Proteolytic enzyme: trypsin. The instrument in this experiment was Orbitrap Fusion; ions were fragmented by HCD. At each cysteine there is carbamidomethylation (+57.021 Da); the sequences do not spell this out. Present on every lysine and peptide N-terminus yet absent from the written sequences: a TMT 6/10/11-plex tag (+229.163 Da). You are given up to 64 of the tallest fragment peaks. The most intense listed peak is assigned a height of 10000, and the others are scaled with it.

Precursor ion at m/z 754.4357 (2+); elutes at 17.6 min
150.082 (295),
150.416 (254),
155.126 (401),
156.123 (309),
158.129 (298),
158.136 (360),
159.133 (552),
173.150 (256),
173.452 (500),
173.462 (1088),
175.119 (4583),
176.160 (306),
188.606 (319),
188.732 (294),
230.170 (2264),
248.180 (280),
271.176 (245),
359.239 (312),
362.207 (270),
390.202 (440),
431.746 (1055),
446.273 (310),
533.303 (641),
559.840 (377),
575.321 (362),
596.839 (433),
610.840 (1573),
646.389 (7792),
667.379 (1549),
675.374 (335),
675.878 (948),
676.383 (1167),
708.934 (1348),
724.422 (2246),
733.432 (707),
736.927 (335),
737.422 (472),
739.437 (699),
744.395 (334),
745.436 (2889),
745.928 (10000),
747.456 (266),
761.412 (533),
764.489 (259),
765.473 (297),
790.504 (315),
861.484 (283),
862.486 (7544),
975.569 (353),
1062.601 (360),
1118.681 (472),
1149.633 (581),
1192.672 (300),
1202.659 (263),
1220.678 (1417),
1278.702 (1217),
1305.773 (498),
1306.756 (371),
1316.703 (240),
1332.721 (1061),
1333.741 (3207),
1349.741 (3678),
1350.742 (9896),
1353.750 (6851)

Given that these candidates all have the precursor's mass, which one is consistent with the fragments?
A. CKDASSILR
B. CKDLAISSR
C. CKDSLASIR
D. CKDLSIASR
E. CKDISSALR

Which one? E, CKDISSALR.

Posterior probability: 99%
Fragment ions:
y(1) 175.119
y(3) 359.239
y(4) 446.273
y(5) 533.303
y(6) 646.389
y(7) 761.412
y(8) 1118.681
y(8) 2+ 559.840
b(1) 390.202
b(2) 747.456
b(3) 862.486
b(4) 975.569
b(5) 1062.601
b(6) 1149.633
b(6) 2+ 575.321
b(7) 1220.678
b(7) 2+ 610.840
b(8) 1333.741
b(8) 2+ 667.379
y(2)-NH3 271.176
y(7)-NH3 744.395
b(7)-H2O 1202.659
a(1) 362.207
a(7) 1192.672
parent-H2O 2+ 745.436
parent-NH3 2+ 745.928
tag ion 230.170